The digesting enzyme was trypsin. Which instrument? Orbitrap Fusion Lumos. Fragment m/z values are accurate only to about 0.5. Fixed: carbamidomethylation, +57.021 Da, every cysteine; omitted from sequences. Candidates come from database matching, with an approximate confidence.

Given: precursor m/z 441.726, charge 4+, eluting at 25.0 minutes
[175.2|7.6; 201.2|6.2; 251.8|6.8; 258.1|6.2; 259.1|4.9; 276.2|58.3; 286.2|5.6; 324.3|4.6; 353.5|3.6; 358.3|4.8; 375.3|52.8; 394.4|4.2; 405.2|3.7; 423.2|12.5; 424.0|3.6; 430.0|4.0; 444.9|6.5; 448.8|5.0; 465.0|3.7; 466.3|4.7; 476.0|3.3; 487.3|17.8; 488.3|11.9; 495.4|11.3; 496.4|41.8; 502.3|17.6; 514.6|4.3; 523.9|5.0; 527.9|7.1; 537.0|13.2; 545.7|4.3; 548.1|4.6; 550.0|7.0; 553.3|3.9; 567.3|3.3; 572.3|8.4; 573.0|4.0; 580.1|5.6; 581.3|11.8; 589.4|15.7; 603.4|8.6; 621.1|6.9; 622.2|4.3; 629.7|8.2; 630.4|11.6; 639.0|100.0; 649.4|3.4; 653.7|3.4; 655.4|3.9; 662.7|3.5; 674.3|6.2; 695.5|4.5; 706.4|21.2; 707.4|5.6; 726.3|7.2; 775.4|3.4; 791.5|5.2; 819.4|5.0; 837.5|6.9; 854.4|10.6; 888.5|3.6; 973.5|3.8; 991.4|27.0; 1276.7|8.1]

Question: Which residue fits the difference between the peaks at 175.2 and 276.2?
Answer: Spacing 101.0 -> threonine (T), residue mass 101.0.

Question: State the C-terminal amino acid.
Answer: Arginine, written R.

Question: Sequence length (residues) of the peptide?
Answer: It has 15 residues.

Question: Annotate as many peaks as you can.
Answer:
y1	175.2
y2	276.2
y3	375.3
y5	603.4
y7	775.4
b2	286.2
b3	423.2
b7	888.5
b7++	444.9
b8++	495.4
b9++	545.7
b10++	581.3
b11	1276.7
b11++	639.0
b12++	695.5
b9-H2O++	537.0
b11-H2O++	629.7
b10-H2O++ or y10++	572.3
b3 iso1	424.0

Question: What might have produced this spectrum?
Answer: VWHQAEHTTADLVTR, probability 99%